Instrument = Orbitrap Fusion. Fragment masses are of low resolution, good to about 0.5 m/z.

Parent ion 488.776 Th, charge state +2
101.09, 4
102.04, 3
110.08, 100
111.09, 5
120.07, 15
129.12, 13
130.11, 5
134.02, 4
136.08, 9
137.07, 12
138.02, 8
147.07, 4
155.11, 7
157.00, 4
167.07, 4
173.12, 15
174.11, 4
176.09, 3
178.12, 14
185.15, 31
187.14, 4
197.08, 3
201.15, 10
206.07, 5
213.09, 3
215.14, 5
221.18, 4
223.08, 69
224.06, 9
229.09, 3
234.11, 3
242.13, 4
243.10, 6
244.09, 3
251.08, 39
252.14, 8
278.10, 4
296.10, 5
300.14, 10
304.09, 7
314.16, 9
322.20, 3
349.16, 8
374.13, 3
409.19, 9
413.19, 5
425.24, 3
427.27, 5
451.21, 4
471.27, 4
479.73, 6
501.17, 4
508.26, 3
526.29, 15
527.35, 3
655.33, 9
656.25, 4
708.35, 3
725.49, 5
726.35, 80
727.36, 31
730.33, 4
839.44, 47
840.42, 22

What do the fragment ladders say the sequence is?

Precursor (2+) at m/z 488.776: neutral mass 975.537 Da.

y ions, from the C-terminus, starting at water plus a proton (19.018):
y(n) 185.15: +166.13 = an open gap
y(n) 314.16: +129.01 = E
y(n) 427.27: +113.11 = L/I
y(n) 526.29: +99.02 = V
y(n) 655.33: +129.04 = E
y(n) 726.35: +71.02 = A
y(n) 839.44: +113.09 = L/I
Remainder from the last y ion to MH+: 137.10 = H

The b series goes from the N-terminus, and its starting value is a proton (1.007):
b2 251.08: +250.07 = a gap that could be H + L/I, or S + Y
b3 322.20: +71.12 = A
b4 451.21: +129.01 = E

Partial sequence: HLAEVLE[166.13]. L stands for leucine or isoleucine, which have the same mass.

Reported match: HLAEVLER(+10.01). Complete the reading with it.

Gap 166.13 -> R(+10.01) (166.109)
The whole peptide comes to 975.538 Da, against 975.537 measured.

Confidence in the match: 0.99
Annotated peaks: {"167.07": "y1-H2O", "185.15": "y1", "223.08": "a2", "251.08": "b2", "296.10": "y2-H2O", "304.09": "b3-H2O", "314.16": "y2", "322.20": "b3", "409.19": "y3-H2O", "427.27": "y3", "451.21": "b4", "508.26": "y4-H2O", "526.29": "y4", "527.35": "y4 13C", "655.33": "y5", "656.25": "y5 13C", "708.35": "y6-H2O", "726.35": "y6", "727.36": "y6 13C", "839.44": "y7", "840.42": "y7 13C"}